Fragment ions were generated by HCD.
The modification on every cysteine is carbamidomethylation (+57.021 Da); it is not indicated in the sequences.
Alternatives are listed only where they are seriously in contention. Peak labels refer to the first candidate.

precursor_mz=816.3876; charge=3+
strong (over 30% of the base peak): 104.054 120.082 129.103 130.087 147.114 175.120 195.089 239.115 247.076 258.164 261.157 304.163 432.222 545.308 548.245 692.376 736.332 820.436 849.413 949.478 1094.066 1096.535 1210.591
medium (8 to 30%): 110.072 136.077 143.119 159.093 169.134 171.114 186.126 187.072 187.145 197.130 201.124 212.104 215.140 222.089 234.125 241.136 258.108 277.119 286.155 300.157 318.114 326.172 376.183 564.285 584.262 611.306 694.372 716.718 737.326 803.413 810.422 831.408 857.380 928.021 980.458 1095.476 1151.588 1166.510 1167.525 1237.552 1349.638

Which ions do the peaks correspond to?
104.054,immonium M
110.072,immonium H
120.082,immonium F
143.119,int. GI-CO
169.134,int. PV-CO
171.114,int. GI
175.120,y1
187.072,int. DA
197.130,int. PV
239.115,b2
247.076,int. MD
258.108,int. EQ
277.119,int. FE
286.155,y2-H2O
304.163,y2
318.114,int. MDA
326.172,int. PVE
432.222,y3
545.308,y4
548.245,b10²⁺
564.285,b5
611.306,int. PVEDGI
692.376,y5
736.332,b7
803.413,y6-NH3
820.436,y6
831.408,b8-H2O
849.413,b8
949.478,y7
980.458,b9
1095.476,b10
1166.510,b11
1210.591,y9
1237.552,b12

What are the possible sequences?
THPVEDGIMDAANFEQFLQER (confidence 0.99)

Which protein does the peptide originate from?
Large ribosomal subunit protein eL22 (RPL22, P35268), residues 26 to 46.

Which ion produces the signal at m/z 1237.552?
mz=1237.552; ion=b12; description=the first 12 residues (THPVEDGIMDAA), charge 1+

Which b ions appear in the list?
b2, b5, b7, b8, b9, b10, b11 and b12.